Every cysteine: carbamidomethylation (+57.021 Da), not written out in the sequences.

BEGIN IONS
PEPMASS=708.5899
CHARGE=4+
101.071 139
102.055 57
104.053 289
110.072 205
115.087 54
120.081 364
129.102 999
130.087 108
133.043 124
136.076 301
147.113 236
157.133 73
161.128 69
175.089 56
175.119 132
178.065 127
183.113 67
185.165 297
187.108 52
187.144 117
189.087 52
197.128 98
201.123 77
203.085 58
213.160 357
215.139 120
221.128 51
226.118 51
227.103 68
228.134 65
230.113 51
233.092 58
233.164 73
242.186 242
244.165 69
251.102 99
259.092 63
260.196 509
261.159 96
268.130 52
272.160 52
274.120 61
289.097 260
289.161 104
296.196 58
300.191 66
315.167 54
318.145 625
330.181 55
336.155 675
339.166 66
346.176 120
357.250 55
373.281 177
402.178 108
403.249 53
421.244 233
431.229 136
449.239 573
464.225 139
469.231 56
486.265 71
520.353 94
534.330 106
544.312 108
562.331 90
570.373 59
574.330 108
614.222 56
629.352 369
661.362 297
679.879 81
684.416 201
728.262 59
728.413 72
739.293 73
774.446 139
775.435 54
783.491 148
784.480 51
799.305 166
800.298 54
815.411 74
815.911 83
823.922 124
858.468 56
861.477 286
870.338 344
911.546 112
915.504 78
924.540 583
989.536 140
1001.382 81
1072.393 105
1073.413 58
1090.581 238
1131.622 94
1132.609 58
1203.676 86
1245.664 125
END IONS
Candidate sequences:
- MDTHENAAMAICQLNGYQVNGRPLK - almost certain
Calculated monoisotopic mass: 2830.3313 Da
Intensity explained: 35%
Protein match: Nuclear and cytoplasmic polyadenylated RNA-binding protein pub1 (NCU07874, Q7SAS0)
Taxon: Neurospora crassa
Observed mass: 2830.330 Da
Peak annotations: y1 = 147.11 | y2 = 260.20 | y3 = 357.25 | y5 = 570.37 | y6 = 684.42 | y7 = 783.49 | y8 = 911.55 | y10 = 1131.62 | y11 = 1245.66 | y12^2+ = 679.88 | y14^2+ = 823.92 | b5 = 614.22 | b6 = 728.26 | b7 = 799.31 | b8 = 870.34 | b9 = 1001.38 | y1-H2O = 129.10 | y1-NH3 = 130.09 | y2-H2O = 242.19 | y14-NH3^2+ = 815.41 | internal AAM = 274.12 | internal ICQ = 402.18 | Q immonium = 101.07 | E immonium = 102.06 | M immonium = 104.05 | H immonium = 110.07 | C(cam) immonium = 133.04 | Y immonium = 136.08 | y14-NH3^2+ isotope = 815.91

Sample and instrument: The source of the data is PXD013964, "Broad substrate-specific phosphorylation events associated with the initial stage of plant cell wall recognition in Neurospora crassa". Sampled organism(s): Neurospora crassa. Recorded for this sample: strain: FGSC 2489; genotype: wild type; medium: Vogel's salts, pre-grown on 2% sucrose; treatment: glucomannodextrins; dose: 2 mM; time: 2 minute. The protease used was trypsin. Mass spectrometer: Q Exactive.